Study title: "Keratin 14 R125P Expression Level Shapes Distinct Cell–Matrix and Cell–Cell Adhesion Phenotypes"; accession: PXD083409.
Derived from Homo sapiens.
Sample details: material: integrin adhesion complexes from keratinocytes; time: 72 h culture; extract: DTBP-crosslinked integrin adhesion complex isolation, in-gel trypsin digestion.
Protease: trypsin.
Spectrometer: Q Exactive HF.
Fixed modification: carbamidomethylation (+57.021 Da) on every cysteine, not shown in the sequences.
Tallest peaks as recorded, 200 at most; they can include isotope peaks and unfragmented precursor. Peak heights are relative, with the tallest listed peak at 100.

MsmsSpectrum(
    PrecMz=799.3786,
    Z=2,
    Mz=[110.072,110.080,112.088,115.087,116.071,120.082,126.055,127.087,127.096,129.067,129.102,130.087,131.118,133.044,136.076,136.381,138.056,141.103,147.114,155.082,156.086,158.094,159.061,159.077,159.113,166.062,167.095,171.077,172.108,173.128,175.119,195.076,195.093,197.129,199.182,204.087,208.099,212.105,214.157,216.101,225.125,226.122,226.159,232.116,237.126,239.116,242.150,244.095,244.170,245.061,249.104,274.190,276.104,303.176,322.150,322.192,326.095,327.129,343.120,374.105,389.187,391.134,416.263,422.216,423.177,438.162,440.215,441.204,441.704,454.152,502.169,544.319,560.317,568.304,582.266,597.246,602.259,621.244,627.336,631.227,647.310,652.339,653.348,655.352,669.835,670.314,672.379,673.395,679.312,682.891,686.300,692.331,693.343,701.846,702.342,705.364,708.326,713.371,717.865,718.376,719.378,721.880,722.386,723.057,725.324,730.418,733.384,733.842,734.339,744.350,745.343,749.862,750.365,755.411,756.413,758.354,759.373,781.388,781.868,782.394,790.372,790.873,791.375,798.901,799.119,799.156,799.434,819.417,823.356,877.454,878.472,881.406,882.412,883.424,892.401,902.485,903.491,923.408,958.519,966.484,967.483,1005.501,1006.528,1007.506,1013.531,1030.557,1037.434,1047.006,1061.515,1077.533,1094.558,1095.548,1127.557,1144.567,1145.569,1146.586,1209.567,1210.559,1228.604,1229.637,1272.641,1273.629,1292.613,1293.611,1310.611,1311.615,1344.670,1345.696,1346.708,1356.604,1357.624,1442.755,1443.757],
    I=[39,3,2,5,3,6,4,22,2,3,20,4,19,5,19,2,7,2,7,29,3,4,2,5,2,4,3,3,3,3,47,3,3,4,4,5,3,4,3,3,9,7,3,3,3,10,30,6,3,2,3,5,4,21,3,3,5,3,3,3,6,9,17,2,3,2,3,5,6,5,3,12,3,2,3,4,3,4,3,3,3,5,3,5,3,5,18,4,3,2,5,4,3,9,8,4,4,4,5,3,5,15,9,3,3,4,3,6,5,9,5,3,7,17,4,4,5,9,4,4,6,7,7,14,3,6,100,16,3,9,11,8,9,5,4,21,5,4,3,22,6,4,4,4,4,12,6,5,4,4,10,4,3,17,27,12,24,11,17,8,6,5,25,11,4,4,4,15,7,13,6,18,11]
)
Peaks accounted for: 112.088 (imm(R-NH3)), 120.082 (imm(F)), 158.094 (y1-NH3+), 175.119 (y1+), 214.157 (a2+), 225.125 (b2-NH3+), 242.150 (b2+), 303.176 (y2+), 389.187 (b3+), 416.263 (y3+), 440.215 (b4-CH4SO+), 544.319 (y4+), 655.352 (y5-NH3+), 672.379 (y5+), 790.372 (precursor-H2O++), 790.873 (precursor-NH3++), 791.375 (precursor-NH3++ iso1), 819.417 (y6+), 902.485 (y7-CH4SO+), 903.491 (y7-CH4SO+ iso1), 966.484 (y7+), 967.483 (y7+ iso1), 1145.569 (y9-CH4SO+), 1209.567 (y9+), 1292.613 (y10-CH4SO+), 1293.611 (y10-CH4SO+ iso1), 1356.604 (y10+)
Top hit: IQM(ox)DQFM(ox)QQLQR
Confidence in the match: 99%
Monoisotopic mass: 1596.7388 Da
Precursor error: +2.4 ppm
Protein: Laminin subunit gamma-2 (LAMC2, Q13753)
Protein positions: 618-629
Species: Homo sapiens
Precursor neutral mass: 1596.743 Da